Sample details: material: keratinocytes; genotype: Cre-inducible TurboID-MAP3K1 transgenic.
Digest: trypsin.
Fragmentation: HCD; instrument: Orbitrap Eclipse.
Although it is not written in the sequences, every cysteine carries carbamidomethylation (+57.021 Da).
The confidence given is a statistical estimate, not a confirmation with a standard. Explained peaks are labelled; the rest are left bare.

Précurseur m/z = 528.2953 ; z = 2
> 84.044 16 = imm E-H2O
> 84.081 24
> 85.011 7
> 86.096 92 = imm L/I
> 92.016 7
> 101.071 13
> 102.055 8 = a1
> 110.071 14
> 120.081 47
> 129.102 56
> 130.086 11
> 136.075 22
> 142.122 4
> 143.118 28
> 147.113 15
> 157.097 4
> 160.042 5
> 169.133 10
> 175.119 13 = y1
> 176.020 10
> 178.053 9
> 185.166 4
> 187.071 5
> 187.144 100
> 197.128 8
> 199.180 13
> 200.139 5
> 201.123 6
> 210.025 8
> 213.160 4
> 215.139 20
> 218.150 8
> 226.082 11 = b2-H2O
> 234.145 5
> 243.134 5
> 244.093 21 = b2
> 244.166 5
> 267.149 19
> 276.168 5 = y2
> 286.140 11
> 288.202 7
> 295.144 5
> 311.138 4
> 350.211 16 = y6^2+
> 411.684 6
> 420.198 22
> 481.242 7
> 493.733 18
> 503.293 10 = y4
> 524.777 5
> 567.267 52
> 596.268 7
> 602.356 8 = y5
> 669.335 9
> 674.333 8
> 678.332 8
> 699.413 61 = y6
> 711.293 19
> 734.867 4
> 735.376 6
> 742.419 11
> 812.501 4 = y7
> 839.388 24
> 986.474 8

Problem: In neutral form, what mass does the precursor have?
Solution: 1054.576 Da, from (m/z − 1.00728) × 2.

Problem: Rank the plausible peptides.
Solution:
- ENLPVLNTR (prob. 0.99)